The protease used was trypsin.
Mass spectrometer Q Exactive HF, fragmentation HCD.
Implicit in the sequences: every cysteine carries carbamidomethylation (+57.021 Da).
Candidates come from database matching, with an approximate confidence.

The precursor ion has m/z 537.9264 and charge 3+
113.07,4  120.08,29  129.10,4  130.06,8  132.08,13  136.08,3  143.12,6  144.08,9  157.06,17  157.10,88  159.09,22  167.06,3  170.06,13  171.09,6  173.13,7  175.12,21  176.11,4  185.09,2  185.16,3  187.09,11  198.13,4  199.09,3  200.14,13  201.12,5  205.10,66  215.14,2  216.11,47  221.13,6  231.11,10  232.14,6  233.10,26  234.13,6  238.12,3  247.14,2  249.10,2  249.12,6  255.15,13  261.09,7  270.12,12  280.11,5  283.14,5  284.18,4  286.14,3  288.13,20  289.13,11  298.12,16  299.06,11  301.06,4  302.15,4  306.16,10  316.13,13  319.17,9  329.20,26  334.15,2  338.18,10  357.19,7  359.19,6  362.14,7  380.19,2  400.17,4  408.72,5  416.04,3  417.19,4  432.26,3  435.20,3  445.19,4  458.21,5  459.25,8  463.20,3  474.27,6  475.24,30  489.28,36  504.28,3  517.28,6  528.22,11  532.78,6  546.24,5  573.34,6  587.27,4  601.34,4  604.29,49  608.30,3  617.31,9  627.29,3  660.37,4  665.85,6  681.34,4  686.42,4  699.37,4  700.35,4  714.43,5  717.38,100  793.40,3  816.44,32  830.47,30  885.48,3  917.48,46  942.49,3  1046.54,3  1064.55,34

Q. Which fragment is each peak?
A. 120.08: F immonium, 136.08: Y immonium, 159.09: W immonium, 173.13: TV-CO internal, 175.12: y1, 201.12: TV internal, 205.10: a2, 221.13: FT-CO internal, 231.11: FT-H2O internal, 233.10: b2, 238.12: y3 2+, 249.12: FT internal, 261.09: ME internal, 288.13: EW-CO internal, 298.12: EW-H2O internal, 306.16: WF-CO internal, 316.13: EW internal, 334.15: WF internal, 338.18: y2, 359.19: y5 2+, 362.14: b3, 380.19: LEH internal, 408.72: y6 2+, 417.19: WFT-H2O internal, 435.20: WFT internal, 445.19: EWF-H2O internal, 458.21: y3-NH3, 459.25: y7 2+, 463.20: EWF internal, 475.24: y3, 532.78: y8 2+, 617.31: y9-NH3 2+, 681.34: y10-H2O 2+, 816.44: y6, 917.48: y7, 1046.54: y8-H2O, 1064.55: y8

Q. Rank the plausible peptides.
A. TMEWFTVLEHYR
Conf.: high